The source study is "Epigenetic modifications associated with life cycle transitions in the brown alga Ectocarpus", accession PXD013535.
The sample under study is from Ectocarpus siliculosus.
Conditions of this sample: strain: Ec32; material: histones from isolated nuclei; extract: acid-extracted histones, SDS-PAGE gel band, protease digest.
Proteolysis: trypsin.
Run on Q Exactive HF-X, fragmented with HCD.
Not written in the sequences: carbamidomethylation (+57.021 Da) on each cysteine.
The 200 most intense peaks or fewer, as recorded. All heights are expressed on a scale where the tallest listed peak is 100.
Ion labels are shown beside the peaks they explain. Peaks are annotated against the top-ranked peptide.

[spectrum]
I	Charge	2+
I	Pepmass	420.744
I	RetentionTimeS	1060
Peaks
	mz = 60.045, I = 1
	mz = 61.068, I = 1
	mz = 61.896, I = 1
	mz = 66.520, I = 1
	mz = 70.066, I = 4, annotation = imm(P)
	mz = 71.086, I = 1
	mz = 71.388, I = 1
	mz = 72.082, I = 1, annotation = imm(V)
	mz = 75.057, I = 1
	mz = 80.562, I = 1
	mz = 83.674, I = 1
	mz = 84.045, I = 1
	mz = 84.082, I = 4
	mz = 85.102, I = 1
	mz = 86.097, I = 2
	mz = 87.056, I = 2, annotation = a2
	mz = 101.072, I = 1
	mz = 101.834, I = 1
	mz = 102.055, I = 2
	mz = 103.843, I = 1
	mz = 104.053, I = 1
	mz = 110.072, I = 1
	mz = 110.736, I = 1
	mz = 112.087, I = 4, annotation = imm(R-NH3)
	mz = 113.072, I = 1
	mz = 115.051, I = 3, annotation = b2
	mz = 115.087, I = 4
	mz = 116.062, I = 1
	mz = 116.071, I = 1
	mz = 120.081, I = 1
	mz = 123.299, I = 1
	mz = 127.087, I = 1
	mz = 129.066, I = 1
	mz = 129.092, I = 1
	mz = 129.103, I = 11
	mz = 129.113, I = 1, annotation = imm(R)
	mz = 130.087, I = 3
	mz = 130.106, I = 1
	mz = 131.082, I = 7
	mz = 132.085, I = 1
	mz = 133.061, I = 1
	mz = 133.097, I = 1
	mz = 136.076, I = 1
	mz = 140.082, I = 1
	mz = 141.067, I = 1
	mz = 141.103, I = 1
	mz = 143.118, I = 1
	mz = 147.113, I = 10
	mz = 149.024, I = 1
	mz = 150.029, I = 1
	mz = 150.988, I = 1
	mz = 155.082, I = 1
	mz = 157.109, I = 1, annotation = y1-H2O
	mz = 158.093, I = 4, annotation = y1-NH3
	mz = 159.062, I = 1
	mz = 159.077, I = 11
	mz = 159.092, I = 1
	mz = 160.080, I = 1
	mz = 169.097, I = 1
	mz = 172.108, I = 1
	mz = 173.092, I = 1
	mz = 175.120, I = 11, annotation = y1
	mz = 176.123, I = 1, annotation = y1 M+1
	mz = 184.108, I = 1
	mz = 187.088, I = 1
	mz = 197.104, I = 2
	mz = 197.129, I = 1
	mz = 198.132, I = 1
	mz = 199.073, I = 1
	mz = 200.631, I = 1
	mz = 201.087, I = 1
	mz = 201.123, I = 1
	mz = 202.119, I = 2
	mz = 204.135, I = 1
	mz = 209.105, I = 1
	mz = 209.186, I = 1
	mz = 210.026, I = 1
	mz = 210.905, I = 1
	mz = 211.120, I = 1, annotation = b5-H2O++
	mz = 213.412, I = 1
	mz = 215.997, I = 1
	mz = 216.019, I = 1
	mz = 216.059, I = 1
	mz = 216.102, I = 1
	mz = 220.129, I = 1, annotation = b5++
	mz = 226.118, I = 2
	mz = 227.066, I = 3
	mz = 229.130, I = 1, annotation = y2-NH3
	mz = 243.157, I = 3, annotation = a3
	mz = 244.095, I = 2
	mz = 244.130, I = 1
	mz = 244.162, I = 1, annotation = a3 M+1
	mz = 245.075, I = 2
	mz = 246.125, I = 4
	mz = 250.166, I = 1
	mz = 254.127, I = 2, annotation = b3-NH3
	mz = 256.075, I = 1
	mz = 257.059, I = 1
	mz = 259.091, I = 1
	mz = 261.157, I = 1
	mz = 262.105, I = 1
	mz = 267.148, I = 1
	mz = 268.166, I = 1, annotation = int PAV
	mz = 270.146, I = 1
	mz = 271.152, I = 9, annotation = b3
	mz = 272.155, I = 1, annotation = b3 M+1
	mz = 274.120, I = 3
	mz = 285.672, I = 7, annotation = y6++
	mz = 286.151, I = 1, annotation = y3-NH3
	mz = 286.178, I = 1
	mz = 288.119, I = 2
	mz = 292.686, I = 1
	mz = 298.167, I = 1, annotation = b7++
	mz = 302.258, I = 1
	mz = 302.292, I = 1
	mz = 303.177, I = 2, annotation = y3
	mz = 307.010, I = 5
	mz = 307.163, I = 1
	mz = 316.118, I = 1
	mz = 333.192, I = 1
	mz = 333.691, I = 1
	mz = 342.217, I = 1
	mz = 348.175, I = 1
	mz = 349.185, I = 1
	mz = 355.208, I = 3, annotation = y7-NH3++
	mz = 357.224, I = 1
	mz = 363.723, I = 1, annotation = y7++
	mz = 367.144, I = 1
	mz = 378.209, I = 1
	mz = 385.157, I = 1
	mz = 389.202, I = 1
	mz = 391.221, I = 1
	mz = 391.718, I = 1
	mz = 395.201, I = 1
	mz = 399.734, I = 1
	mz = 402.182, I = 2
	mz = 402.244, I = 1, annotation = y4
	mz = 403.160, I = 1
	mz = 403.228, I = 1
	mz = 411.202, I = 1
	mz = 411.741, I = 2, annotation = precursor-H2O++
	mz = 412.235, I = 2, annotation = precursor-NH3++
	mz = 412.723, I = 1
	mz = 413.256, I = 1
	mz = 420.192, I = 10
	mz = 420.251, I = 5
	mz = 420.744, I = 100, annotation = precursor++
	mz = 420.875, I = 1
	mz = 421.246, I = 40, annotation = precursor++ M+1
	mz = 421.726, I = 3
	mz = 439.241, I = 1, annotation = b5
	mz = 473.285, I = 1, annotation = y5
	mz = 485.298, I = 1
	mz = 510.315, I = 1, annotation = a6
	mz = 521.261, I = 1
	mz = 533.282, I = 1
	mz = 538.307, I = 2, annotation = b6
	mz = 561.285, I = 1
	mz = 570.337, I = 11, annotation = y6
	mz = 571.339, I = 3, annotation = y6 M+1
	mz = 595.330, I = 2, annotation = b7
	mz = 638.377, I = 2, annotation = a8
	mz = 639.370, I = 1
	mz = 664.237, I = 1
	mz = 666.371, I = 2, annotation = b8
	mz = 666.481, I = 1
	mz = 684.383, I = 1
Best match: GGRPAVGAR [99%]
Formula: C34H61N15O10 | Calculated mass: 839.4726 Da | Explained intensity: 59% | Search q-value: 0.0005 | Protein: Uncharacterized protein (Esi_0042_0127, D7G0T4) | Species: Ectocarpus siliculosus | Neutral mass: 839.473 Da | Cleavage: one end was not made by the enzyme